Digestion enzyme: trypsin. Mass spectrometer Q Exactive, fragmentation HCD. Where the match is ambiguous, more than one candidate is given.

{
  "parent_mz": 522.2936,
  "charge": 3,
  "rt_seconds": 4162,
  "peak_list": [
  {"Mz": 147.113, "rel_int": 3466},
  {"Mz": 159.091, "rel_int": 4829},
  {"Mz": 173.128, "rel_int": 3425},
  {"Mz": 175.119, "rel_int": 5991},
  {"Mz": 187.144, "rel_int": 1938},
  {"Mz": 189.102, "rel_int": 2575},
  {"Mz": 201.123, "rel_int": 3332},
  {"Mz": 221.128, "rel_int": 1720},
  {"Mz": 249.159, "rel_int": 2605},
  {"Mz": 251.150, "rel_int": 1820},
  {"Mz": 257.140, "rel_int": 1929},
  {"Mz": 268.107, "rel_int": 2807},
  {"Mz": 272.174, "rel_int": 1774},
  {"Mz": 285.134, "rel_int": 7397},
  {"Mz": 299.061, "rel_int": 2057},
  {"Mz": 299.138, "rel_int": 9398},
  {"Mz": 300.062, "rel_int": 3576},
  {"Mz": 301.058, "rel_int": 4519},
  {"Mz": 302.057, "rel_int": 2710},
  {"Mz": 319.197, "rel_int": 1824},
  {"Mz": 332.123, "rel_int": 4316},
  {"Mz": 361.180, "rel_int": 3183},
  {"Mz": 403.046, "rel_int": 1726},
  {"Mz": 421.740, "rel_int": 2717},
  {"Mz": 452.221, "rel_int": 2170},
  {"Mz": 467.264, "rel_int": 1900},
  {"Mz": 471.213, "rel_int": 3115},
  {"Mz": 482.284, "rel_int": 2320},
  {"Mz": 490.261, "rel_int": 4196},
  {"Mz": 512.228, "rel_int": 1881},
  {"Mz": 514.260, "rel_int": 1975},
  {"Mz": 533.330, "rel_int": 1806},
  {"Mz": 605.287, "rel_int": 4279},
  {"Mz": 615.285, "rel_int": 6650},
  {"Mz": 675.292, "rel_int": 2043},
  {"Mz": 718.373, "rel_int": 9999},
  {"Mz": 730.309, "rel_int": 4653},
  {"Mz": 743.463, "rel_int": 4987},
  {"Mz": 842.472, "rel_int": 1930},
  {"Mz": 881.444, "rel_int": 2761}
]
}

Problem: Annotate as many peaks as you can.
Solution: 147.113 = y1 +K | 319.197 = y3 +TA | 533.330 = y5 +TL | 743.463 = y7 +PL | 285.134 = b2 +FH | 471.213 = b3 +W | 361.180 = b5^2+ +IH | 201.123 = y2-NH3 | 482.284 = y9-H2O^2+ | 257.140 = a2 | 159.091 = imm(W)

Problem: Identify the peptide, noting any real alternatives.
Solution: FHWIHTPLTLTAK (very high, 99%)

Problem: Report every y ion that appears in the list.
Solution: y1, y3, y5 and y7.